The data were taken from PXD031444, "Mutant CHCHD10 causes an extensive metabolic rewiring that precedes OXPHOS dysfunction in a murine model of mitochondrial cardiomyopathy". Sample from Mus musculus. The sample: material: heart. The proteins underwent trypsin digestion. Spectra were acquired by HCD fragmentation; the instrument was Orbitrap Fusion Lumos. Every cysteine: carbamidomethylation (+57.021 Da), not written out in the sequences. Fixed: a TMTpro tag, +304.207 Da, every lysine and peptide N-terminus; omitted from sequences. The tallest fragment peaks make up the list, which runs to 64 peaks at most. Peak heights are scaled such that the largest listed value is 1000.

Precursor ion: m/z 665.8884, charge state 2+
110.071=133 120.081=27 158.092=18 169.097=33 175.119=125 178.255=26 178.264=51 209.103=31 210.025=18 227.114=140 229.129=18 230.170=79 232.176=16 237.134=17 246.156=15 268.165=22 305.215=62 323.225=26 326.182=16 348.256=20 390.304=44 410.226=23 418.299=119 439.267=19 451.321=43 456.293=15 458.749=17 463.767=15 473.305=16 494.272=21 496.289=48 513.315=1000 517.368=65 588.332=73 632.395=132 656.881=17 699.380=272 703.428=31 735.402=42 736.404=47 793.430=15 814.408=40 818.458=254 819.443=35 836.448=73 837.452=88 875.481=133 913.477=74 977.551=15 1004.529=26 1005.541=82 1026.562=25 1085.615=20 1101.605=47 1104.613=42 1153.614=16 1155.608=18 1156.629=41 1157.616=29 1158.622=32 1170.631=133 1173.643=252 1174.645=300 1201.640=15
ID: LVDADGPLAR
Match confidence: 99%
Modified residues: only the fixed ones
Molecular formula: C52[13C]7H100N14[15N]2O18
Backbone bonds with an ion: 8 of 9
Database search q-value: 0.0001
Protein's organism: Mus musculus
Precursor neutral mass: 1329.762 Da
Order not shown by the fragments: P7-L8
Annotation:
m/z 175.119: y1
m/z 246.156: y2
m/z 456.293: y4
m/z 513.315: y5
m/z 699.380: y7
m/z 814.408: y8
m/z 913.477: y9
m/z 418.299: b1
m/z 517.368: b2
m/z 632.395: b3
m/z 703.428: b4
m/z 818.458: b5
m/z 875.481: b6
m/z 1085.615: b8
m/z 158.092: y1-17
m/z 229.129: y2-17
m/z 439.267: y4-17
m/z 496.289: y5-17
m/z 390.304: a1
m/z 656.881: precursor-18^2
m/z 268.165: internal GPL
m/z 305.215: cleaved tag